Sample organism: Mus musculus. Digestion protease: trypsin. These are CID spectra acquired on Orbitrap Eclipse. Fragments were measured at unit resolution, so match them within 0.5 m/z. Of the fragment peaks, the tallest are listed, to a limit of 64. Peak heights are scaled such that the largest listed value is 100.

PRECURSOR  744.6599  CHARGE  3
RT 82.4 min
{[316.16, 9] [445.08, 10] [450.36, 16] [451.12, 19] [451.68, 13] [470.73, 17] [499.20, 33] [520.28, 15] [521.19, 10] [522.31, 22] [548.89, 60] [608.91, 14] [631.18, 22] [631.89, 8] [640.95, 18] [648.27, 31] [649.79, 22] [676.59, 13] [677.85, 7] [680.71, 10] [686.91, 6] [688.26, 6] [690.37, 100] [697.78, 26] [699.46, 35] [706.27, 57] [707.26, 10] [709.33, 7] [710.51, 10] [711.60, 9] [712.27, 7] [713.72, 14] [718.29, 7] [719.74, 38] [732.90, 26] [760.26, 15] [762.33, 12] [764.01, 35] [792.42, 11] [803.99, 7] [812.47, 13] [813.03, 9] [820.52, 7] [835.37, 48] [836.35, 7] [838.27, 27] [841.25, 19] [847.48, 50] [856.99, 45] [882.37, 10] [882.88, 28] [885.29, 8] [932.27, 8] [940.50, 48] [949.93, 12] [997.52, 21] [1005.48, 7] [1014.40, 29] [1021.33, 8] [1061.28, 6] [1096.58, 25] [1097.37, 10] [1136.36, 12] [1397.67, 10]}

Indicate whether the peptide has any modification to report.
Yes, a TMTpro tag on the N-terminus.

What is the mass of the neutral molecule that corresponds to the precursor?
The expression (m/z − 1.00728) × 3 evaluates to 2230.958 Da.

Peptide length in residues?
The peptide has 18 residues.

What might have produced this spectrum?
1. (+304.21)-DYEEVGVDSVEGEGEEEG [99%]

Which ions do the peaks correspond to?
| m/z | ion |
|---|---|
| 520.28 | y5 |
| 706.27 | y7 |
| 835.37 | y8 |
| 1021.33 | y10 |
| 1136.36 | y11 |
| 712.27 | b3 |
| 940.50 | b5 |
| 470.73 | b5 2+ |
| 997.52 | b6 |
| 1096.58 | b7 |
| 548.89 | b7 2+ |
| 649.79 | b9 2+ |
| 1397.67 | b10 |
| 699.46 | b10 2+ |
| 764.01 | b11 2+ |
| 792.42 | b12 2+ |
| 856.99 | b13 2+ |
| 885.29 | b14 2+ |
| 949.93 | b15 2+ |
| 1014.40 | b16 2+ |
| 316.16 | y3-H2O |
| 631.18 | y6-H2O |
| 688.26 | y7-H2O |
| 640.95 | b9-H2O 2+ |
| 690.37 | b10-H2O 2+ |
| 1005.48 | b16-H2O 2+ |
| 707.26 | y7 iso1 |
| 836.35 | y8 iso1 |

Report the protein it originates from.
Tubulin alpha-1A chain (Tuba1a, P68369), residues 431 to 448; number of other genes with the same peptide: 1.

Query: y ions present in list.
y5, y7, y8, y10 and y11.

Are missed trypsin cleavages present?
There are none.

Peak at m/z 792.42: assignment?
Peak m/z 792.42 -> b12 2+: the first 12 residues (DYEEVGVDSVEG), charge 2+.